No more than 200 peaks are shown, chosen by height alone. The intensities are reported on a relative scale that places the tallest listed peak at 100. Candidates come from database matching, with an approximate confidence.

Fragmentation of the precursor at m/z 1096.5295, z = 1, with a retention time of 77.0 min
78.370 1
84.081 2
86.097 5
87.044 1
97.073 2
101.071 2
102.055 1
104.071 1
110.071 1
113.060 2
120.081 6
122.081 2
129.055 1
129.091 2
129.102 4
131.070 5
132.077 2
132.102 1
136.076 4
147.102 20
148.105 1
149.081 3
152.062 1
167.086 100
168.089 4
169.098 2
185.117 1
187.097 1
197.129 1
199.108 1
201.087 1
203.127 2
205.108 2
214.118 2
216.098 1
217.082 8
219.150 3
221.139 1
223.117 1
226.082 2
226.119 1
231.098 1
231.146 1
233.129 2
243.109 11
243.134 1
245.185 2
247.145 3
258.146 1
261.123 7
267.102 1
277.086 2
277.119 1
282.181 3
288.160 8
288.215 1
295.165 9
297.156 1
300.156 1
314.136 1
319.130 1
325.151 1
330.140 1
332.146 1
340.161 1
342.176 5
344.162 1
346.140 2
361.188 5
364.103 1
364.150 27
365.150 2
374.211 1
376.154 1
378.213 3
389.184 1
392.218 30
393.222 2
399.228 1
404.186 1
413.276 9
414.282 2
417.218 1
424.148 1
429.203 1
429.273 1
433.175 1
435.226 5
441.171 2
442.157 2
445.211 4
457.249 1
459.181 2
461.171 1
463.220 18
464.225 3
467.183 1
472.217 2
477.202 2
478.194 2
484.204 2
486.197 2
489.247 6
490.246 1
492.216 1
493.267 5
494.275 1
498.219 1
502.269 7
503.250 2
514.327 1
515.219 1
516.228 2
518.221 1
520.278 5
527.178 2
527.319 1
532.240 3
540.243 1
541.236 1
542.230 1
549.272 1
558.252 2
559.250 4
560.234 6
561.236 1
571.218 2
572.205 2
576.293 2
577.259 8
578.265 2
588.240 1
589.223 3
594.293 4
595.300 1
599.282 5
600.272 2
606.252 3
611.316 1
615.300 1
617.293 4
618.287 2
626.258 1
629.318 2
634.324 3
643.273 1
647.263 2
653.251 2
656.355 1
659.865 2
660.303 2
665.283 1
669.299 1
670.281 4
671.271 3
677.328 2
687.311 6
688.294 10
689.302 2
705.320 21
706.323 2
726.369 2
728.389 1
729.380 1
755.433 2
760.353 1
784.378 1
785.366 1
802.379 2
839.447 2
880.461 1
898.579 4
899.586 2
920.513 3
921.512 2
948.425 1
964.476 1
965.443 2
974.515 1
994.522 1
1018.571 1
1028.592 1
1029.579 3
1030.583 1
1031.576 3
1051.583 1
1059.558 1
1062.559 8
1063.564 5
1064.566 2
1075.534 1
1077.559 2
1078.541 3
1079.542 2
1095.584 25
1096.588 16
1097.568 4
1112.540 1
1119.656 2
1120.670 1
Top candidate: SEFVNQPYL
Assignment confidence: 99%
Mods: none
Formula: C51H73N11O16
Monoisotopic mass: 1095.5237 Da
Intensity explained: 34%
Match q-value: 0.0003
Residues whose order the peaks leave open: S1-E2
Peak assignments: 86.097: imm(L/I) | 101.071: imm(Q) | 102.055: imm(E) | 120.081: imm(F) | 132.102: y(1) | 136.076: imm(Y) | 217.082: b(2) | 295.165: y(2) | 340.161: NQP internal | 342.176: VNQ internal | 361.188: FVN internal | 364.150: b(3) | 365.150: b(3) M+1 | 374.211: y(3)-H2O | 389.184: QPY internal | 392.218: y(3) | 393.222: y(3) M+1 | 435.226: a(4) | 445.211: b(4)-H2O | 463.220: b(4) | 464.225: b(4) M+1 | 489.247: FVNQ internal | 490.246: FVNQ internal M+1 | 502.269: y(4)-H2O | 503.250: y(4)-NH3 | 520.278: y(4) | 559.250: b(5)-H2O | 560.234: b(5)-NH3 | 561.236: b(5)-NH3 M+1 | 577.259: b(5) | 578.265: b(5) M+1 | 617.293: y(5)-NH3 | 634.324: y(5) | 677.328: a(6) | 687.311: b(6)-H2O | 688.294: b(6)-NH3 | 689.302: b(6)-NH3 M+1 | 705.320: b(6) | 706.323: b(6) M+1 | 802.379: b(7) | 880.461: y(7) | 965.443: b(8)

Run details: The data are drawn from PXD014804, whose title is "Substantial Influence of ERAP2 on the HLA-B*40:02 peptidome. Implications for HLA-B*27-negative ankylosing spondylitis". The sample was prepared from Homo sapiens. These are peptides measured without any protease digest. Recorded with HCD fragmentation (instrument: Q Exactive).